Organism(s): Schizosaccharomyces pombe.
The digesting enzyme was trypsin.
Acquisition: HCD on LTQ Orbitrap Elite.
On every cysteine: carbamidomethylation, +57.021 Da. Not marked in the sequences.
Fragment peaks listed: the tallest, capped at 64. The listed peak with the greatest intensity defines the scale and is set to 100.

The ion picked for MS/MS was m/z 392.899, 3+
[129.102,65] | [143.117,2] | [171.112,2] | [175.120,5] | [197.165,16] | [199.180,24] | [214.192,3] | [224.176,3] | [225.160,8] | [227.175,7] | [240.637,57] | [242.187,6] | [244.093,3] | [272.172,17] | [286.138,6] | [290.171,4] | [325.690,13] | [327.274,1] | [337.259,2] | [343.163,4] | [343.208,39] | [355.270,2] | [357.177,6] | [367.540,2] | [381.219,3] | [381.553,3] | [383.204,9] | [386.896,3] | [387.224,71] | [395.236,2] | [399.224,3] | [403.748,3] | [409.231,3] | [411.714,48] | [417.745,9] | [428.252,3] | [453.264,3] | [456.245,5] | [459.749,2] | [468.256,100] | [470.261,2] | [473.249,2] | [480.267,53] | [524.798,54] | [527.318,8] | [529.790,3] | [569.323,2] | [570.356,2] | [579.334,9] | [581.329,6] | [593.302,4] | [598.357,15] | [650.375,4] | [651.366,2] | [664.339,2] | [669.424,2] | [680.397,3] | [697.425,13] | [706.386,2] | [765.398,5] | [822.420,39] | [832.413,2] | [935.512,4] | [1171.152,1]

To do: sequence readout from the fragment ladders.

Precursor (3+) at m/z 392.899: neutral mass 1175.675 Da.

y ions, from the C-terminus, starting at water plus a proton (19.018):
y1 175.120: +156.102 = R
y2 272.172: +97.052 = P
y3 343.208: +71.036 = A
y4 480.267: +137.059 = H
y5 579.334: +99.067 = V
y6 650.375: +71.041 = A
y7 765.398: +115.023 = D
y8 822.420: +57.022 = G
y9 935.512: +113.092 = L/I
Remainder from the last y ion to MH+: 241.17 = tentatively K + L/I, order unknown

b ladder (N-terminus first), start = proton (1.007):
b2 242.187: +241.180 = tentatively K + L/I, order unknown
b3 355.270: +113.083 = L/I
b5 527.318: +172.048 = tentatively D + G, order unknown
b6 598.357: +71.039 = A
b7 697.425: +99.068 = V

Sequence with mass gaps: [241.180]LGDAVHAPR. I and L are not distinguished.

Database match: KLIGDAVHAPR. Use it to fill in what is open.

Gap 241.180 -> KL (241.179)
The peptide's calculated mass is 1175.677 Da.

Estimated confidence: 99%
Fragment assignments: int IG-28 (143.117), int IG (171.112), y1 (175.120), int LI-28 (199.180), a2 (214.192), b2-18 (224.176), b2-17 (225.160), int LI (227.175), y4^2 (240.637), b2 (242.187), int GDA (244.093), y2 (272.172), int IGD (286.138), y5^2 (290.171), y6^2 (325.690), a3 (327.274), b3-18 (337.259), int GDAV (343.163), y3 (343.208), b3 (355.270), int IGDA (357.177), y7^2 (383.204), prec-18^3 (386.896), prec-17^3 (387.224), int LIGD (399.224), b8-17^2 (409.231), y8^2 (411.714), b8^2 (417.745), b9^2 (453.264), y9^2 (468.256), y4 (480.267), y10^2 (524.798), b5 (527.318), y5 (579.334), b6-17 (581.329), b6 (598.357), y6 (650.375), a7 (669.424), b7-17 (680.397), b7 (697.425), y7 (765.398), y8 (822.420), y9 (935.512)